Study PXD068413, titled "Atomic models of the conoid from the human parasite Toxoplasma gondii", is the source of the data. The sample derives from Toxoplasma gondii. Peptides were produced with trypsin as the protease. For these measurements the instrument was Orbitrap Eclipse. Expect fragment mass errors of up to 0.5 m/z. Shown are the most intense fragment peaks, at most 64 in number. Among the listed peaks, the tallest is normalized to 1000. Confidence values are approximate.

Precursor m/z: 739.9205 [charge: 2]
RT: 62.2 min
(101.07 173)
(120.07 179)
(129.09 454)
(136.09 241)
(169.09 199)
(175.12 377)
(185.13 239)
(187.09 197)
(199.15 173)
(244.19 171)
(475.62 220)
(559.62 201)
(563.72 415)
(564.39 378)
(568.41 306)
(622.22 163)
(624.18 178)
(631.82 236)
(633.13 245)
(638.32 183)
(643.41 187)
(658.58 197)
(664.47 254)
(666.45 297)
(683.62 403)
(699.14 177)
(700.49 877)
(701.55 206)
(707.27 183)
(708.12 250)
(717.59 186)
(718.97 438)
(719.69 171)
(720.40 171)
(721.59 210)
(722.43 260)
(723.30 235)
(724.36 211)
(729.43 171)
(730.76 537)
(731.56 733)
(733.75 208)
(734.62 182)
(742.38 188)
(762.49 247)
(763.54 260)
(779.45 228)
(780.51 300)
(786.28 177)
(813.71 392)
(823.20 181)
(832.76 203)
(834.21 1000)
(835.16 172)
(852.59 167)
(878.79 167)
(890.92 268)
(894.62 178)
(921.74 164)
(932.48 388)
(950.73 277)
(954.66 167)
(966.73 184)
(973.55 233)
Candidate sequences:
* LTEANHIGEILLR (confidence 50%)
* LTEANHIGELLLR (confidence 50%)
Mass alone cannot separate the I and L versions.
Identified fragments (best match): 175.12 -> y1, 643.41 -> y5, 700.49 -> y6, 813.71 -> y7, 950.73 -> y8, 568.41 -> y10^2, 633.13 -> y11^2, 683.62 -> y12^2, 666.45 -> b6, 779.45 -> b7, 762.49 -> b7-NH3, 730.76 -> p-H2O^2, 701.55 -> y6 M+1